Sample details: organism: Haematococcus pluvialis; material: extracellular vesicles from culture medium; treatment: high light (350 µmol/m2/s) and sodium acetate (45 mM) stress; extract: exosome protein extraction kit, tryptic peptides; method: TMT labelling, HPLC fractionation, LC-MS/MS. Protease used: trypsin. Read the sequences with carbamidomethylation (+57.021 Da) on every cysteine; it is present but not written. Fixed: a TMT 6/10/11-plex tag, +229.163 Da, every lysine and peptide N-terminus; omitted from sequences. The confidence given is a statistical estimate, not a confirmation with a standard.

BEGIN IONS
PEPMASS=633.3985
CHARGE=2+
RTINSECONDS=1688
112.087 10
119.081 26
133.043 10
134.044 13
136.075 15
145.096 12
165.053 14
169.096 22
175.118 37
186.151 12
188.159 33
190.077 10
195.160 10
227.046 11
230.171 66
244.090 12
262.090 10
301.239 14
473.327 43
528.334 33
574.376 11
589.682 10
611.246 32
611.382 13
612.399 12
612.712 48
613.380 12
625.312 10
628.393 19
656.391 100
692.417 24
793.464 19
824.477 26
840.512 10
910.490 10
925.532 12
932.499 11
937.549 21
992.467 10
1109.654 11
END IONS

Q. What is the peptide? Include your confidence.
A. VYTVTPK
Match confidence: very likely

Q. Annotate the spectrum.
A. Imm-Y = 136.075, tag ion = 230.171, a1 = 301.239, y2 = 473.327, y3 = 574.376, b4 = 692.417, b5 = 793.464, y6 = 937.549

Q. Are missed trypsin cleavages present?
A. Zero missed sites.

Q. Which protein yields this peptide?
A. Small ribosomal subunit protein uS12c (rps12, A0A0S2ICS5, Haematococcus lacustris), residues 37 to 43.

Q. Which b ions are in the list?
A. b4 and b5.